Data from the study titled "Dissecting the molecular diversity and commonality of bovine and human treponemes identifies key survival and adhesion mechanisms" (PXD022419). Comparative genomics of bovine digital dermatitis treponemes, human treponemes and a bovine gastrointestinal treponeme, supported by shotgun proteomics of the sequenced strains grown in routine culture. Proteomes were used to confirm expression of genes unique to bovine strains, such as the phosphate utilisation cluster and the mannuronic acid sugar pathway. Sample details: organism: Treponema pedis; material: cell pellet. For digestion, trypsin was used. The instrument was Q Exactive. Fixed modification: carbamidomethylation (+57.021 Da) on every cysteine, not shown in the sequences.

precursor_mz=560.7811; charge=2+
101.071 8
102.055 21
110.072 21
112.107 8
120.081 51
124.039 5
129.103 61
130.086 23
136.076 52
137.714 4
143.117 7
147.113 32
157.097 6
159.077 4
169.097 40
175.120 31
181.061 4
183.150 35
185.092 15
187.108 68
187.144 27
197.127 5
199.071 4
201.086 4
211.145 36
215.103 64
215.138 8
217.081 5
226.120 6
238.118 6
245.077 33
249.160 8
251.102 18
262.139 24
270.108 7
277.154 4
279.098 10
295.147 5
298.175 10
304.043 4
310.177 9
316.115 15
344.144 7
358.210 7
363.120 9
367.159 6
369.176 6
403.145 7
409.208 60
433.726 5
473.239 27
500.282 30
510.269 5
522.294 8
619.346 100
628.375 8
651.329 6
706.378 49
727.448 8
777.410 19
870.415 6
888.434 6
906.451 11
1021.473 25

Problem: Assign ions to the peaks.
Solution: {"147.113": "y1", "262.139": "y2", "409.208": "y3", "522.294": "y4", "619.346": "y5", "310.177": "y5 2+", "706.378": "y6", "777.410": "y7", "906.451": "y8", "1021.473": "y9", "215.103": "b2", "344.144": "b3", "129.103": "y1-H2O", "130.086": "y1-NH3", "888.434": "y8-H2O", "187.108": "a2", "157.097": "int. SP-CO", "159.077": "int. AS", "183.150": "int. PL-CO", "185.092": "int. SP", "201.086": "int. EA", "211.145": "int. PL", "217.081": "int. DE-CO", "245.077": "int. DE", "298.175": "int. SPL", "316.115": "int. DEA", "358.210": "int. PLF", "403.145": "int. DEAS", "473.239": "int. PLFD", "102.055": "Imm-E", "120.081": "Imm-F"}

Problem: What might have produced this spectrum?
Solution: VDEASPLFDK - 99%

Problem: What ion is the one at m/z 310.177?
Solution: m/z 310.177 is labelled y5 2+, which refers to the last 5 residues (PLFDK), charge 2+.

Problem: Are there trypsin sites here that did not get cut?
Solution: No missed sites.

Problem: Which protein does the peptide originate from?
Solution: Histidine kinase/HSP90-like ATPase domain-containing protein (TPE_1496, S6A404, Treponema pedis), residues 9 to 18.